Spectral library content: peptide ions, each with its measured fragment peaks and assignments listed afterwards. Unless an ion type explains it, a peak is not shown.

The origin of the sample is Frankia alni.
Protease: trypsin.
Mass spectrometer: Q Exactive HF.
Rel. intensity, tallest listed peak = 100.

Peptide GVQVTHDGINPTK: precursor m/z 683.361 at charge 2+
m/z 101.071 I 13.8 Q immonium
m/z 110.072 I 23.6 H immonium
m/z 129.103 I 100.0 a2
m/z 130.086 I 18.8 y1-NH3
m/z 147.112 I 47.0 y1
m/z 157.098 I 18.5 b2
m/z 285.155 I 78.9 b3
m/z 345.211 I 25.0 y3
m/z 596.309 I 16.7 y11-H2O^2+
m/z 674.344 I 19.4 precursor-H2O^2+
m/z 881.448 I 15.5 y8
m/z 982.484 I 54.7 y9
m/z 1081.568 I 21.4 y10
Est. probability: 99%

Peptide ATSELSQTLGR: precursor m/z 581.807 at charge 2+
m/z 86.097 I 31.9 L/I immonium
m/z 101.071 I 3.8 Q immonium
m/z 102.055 I 11.0 E immonium
m/z 145.097 I 34.1 a2
m/z 155.081 I 12.0 b2-H2O
m/z 173.092 I 29.4 b2
m/z 175.119 I 13.5 y1
m/z 232.141 I 22.0 y2
m/z 242.112 I 16.3 b3-H2O
m/z 312.156 I 7.7 internal SEL-H2O
m/z 330.164 I 8.6 internal SEL
m/z 345.222 I 8.4 y3
m/z 371.154 I 13.7 b4-H2O
m/z 389.165 I 7.8 b4
m/z 446.273 I 22.1 y4
m/z 486.759 I 8.2 y9-H2O^2+
m/z 574.326 I 17.1 y5
m/z 661.363 I 100.0 y6
m/z 774.447 I 51.4 y7
m/z 903.494 I 17.0 y8
m/z 990.523 I 48.9 y9
Est. probability: 99%